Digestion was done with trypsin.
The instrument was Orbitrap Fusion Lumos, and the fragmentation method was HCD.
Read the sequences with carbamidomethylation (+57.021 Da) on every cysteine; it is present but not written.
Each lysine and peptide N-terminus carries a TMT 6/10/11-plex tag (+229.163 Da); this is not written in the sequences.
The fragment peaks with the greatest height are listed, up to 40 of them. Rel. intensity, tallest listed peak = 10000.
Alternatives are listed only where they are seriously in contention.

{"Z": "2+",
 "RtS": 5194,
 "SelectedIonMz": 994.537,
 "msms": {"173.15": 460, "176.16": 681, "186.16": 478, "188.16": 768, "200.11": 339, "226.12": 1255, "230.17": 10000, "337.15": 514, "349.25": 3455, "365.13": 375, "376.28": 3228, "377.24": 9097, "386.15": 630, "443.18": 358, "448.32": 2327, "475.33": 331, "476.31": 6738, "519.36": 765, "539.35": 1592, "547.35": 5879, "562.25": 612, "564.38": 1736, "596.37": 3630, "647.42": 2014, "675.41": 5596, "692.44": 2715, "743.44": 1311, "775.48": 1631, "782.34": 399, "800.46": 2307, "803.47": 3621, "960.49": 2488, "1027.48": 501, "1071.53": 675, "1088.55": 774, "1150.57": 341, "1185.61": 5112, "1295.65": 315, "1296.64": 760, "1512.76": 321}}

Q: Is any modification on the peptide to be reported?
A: No, none.

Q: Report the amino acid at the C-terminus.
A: Lysine, i.e. K.

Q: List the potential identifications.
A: FVAQQPQCGFGYK
ID confidence: 0.99
Other contenders: -

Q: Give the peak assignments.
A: 200.11 is internal AQ | 226.12 is internal QP | 230.17 is tag ion | 349.25 is a1+ | 365.13 is internal CGF | 376.28 is y1+ | 377.24 is b1+ | 386.15 is internal PQC | 443.18 is internal PQCG | 448.32 is a2+ | 476.31 is b2+ | 519.36 is a3+ | 539.35 is y2+ | 547.35 is b3+ | 596.37 is y3+ | 647.42 is a4+ | 675.41 is b4+ | 743.44 is y4+ | 775.48 is a5+ | 800.46 is y5+ | 803.47 is b5+ | 960.49 is y6+ | 1071.53 is y7-NH3+ | 1088.55 is y7+ | 1185.61 is y8+ | 1296.64 is y9-NH3+ | 1512.76 is y11+

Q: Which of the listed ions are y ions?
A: y1, y2, y3, y4, y5, y6, y7, y8 and y11.

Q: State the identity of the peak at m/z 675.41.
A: m/z 675.41 is identified as b4+, representing the first 4 residues (FVAQ), charge 1+.

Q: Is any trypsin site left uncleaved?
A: No missed cleavages.